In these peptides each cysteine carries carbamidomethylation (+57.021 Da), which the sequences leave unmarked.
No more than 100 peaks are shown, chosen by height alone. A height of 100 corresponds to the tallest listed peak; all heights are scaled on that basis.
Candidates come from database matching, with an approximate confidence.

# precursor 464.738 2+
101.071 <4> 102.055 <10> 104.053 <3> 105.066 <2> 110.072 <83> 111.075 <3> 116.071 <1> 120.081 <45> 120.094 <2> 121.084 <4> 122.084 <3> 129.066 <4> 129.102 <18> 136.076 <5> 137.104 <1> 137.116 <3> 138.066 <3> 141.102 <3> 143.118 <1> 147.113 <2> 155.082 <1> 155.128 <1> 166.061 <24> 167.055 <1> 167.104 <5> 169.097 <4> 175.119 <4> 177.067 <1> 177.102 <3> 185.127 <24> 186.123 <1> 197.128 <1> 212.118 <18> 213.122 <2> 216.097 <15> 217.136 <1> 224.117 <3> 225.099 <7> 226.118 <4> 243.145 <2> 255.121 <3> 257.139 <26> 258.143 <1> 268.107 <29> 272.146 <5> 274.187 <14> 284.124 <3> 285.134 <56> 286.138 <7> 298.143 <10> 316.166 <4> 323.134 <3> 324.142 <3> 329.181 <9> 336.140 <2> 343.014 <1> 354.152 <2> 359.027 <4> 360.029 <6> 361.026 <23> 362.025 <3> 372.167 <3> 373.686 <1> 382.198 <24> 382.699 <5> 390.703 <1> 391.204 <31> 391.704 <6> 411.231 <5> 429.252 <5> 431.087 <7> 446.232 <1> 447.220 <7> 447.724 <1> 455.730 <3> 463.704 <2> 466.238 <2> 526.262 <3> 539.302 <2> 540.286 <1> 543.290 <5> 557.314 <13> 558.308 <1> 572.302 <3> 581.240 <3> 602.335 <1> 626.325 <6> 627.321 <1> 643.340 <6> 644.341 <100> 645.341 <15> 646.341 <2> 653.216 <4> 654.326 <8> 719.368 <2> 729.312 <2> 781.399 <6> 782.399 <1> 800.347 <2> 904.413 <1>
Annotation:
102.055,E immonium
110.072,H immonium
111.075,H immonium isotope
120.081,F immonium
121.084,F immonium isotope
175.119,y1
225.099,int(HS)
257.139,a2
258.143,a2 isotope
285.134,b2
286.138,b2 isotope
354.152,b3-H2O
372.167,b3
382.198,y6-H2O++
382.699,y6-H2O++ isotope
391.204,y6++
391.704,y6++ isotope
455.730,prec-H2O++
539.302,y4-H2O
540.286,y4-NH3
557.314,y4
626.325,y5-H2O
644.341,y5
645.341,y5 isotope
646.341,y5 2nd isotope
781.399,y6
782.399,y6 isotope
Assignment: FHSPRER
Probability correct: 0.75
Alternative assignments: something unlisted (confidence 0.25)

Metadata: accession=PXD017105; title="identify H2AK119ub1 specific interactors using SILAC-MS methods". The sample originates from Homo sapiens. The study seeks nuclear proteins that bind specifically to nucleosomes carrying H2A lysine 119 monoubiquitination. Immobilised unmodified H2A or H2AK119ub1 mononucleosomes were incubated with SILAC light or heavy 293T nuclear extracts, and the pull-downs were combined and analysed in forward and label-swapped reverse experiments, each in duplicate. The digest was prepared with trypsin. Spectra were recorded on Q Exactive using HCD fragmentation.